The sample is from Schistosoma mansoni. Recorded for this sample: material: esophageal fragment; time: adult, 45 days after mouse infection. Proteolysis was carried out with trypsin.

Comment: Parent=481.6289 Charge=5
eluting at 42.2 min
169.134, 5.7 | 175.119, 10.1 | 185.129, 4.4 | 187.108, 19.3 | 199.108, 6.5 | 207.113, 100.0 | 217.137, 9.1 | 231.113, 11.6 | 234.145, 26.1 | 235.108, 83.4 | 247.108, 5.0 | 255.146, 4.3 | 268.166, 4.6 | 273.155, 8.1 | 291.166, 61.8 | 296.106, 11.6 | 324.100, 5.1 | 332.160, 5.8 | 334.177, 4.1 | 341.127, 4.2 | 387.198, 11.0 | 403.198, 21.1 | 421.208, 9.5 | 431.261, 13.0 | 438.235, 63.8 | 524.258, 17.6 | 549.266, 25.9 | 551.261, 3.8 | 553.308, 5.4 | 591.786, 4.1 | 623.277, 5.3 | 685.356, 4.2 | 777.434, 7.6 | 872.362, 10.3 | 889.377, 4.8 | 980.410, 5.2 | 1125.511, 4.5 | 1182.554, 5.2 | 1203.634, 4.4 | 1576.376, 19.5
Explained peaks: 234.145 (y2 +SK) | 291.166 (y3 +G) | 438.235 (y4 +F) | 1125.511 (y9) | 235.108 (b2 +YA) | 334.177 (b3 +V) | 421.208 (b4 +S) | 273.155 (y3-H2O) | 549.266 (y5-NH3) | 872.362 (y7-NH3) | 623.277 (y10-NH3²⁺) | 403.198 (b4-H2O) | 207.113 (a2) | 187.108 (int(VS)) | 296.106 (int(C(cam)Y-CO)) | 324.100 (int(C(cam)Y))
Plausible peptides:
1. YAVSVLQDHEHHVC(cam)YQFGSK (confidence 0.90)
Precursor error: +0.6 ppm; Share of listed intensity explained: 72%; Organism: Schistosoma mansoni